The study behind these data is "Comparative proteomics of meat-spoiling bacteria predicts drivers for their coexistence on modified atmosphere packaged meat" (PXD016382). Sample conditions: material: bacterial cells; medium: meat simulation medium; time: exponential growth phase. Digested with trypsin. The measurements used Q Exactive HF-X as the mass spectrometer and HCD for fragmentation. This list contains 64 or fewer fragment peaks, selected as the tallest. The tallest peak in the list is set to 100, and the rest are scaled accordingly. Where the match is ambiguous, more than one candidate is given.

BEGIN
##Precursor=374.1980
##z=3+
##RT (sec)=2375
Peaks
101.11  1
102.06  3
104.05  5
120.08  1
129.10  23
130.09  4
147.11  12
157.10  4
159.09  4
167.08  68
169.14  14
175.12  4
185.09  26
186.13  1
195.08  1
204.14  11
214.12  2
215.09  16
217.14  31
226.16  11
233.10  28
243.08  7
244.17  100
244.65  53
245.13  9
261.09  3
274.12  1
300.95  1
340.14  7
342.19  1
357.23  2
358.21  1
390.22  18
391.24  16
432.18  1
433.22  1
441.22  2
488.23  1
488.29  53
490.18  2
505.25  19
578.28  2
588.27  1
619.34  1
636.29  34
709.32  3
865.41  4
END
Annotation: 147.11 [y1 +K]; 441.22 [y3 +YM]; 578.28 [y4 +H]; 709.32 [y5 +M]; 865.41 [y7 +GV]; 157.10 [b2 +VG]; 130.09 [y1-NH3]; 129.10 [a2]; 101.11 [Imm-K]; 104.05 [Imm-M]
Candidate sequences: {"VGVGVMHYMK": "90%"}
Precursor mass error: +13.6 ppm; Matched intensity: 10%